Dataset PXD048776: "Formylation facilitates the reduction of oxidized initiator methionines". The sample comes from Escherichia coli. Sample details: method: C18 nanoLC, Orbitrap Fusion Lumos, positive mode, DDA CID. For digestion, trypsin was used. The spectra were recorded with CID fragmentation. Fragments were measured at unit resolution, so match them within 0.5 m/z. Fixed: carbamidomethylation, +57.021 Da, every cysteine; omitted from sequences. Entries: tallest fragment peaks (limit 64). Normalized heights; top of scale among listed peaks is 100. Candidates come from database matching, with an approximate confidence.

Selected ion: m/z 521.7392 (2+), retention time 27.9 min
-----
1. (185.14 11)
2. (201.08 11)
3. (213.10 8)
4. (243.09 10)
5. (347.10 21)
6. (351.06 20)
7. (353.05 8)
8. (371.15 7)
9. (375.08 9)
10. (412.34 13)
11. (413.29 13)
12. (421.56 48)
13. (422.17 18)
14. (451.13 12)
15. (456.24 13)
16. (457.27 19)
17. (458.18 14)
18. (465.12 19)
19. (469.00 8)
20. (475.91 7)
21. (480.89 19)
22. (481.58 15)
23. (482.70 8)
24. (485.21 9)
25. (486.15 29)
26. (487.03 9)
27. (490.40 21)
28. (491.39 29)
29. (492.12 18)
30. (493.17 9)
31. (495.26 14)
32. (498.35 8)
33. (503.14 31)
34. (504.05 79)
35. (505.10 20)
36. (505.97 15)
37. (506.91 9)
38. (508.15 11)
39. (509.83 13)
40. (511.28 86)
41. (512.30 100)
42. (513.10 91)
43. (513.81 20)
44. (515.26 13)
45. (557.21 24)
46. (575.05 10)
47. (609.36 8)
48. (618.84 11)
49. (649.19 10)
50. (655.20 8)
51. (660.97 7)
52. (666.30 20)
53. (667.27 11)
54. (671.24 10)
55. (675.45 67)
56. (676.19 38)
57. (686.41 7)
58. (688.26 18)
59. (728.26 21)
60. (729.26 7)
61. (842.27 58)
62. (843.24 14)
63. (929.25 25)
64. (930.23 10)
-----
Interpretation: ISNGNWQSH
Posterior probability: 0.99
Share of listed intensity explained: 31%; Backbone bonds with an ion: 7 of 8; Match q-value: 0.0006; Protein: Bifunctional protein PutA (putA, P09546); Residues whose order the peaks leave open: S8-H9
Peak assignments: 243.09 is y2, 371.15 is y3, 557.21 is y4, 671.24 is y5, 728.26 is y6, 842.27 is y7, 421.56 is y7++, 929.25 is y8, 465.12 is y8++, 201.08 is b2, 486.15 is b5, 353.05 is y3-H2O, 469.00 is b5-NH3, 655.20 is b6-NH3, 512.30 is parent-H2O++, 487.03 is b5 M+1, 729.26 is y6 M+1, 843.24 is y7 M+1, 930.23 is y8 M+1